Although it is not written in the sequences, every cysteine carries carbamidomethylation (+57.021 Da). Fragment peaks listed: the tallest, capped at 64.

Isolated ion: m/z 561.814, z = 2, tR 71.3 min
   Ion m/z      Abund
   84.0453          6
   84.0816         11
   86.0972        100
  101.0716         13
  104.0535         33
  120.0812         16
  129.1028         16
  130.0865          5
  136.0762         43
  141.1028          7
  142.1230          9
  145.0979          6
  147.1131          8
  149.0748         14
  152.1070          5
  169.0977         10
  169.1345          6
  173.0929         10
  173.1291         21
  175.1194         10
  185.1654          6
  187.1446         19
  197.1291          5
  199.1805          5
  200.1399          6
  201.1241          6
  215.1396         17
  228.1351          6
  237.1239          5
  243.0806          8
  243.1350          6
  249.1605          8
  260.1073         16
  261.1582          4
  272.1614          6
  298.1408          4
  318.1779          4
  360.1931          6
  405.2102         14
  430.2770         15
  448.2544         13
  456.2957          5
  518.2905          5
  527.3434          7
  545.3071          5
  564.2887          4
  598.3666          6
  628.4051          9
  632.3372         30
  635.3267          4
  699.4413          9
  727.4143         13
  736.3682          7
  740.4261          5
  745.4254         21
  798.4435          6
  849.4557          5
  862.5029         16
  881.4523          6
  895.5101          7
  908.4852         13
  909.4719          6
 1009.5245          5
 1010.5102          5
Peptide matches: {"LTYLNLSGNK": "confident"}
PTMs: none | Calculated mass: 1121.6081 Da | Intensity explained: 52% | Bond coverage: 9 of 9 | From protein: Acidic leucine-rich nuclear phosphoprotein 32 family member E (Anp32e, P97822) | Location: 90-99 | Species: Mus musculus | Observed mass: 1121.613 Da | Termini: one end was not made by the enzyme
Ion assignments: immonium K-NH3 (84.0816); immonium L/I (86.0972); y1-H2O (129.1028); y1-NH3 (130.0865); immonium Y (136.0762); y1 (147.1131); internal-LS-CO (173.1291); a2 (187.1446); b2-H2O (197.1291); internal-LN-CO (200.1399); internal-LS (201.1241); b2 (215.1396); internal-LN (228.1351); y2 (261.1582); y3 (318.1779); b3-H2O (360.1931); y4 (405.2102); y5 (518.2905); y6 (632.3372); y7-H2O (727.4143); y7 (745.4254); y8 (908.4852); y9 (1009.5245)

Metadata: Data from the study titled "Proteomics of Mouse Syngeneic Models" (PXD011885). Organism: Mus musculus. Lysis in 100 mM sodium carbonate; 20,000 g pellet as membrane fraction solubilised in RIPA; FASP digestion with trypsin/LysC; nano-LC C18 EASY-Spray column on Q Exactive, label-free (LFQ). Sample conditions: strain: EL4; tumor type: T cell lymphoma; extract: membrane-enriched fraction. Cleavage enzyme: trypsin. Instrument = Q Exactive; fragmentation = HCD.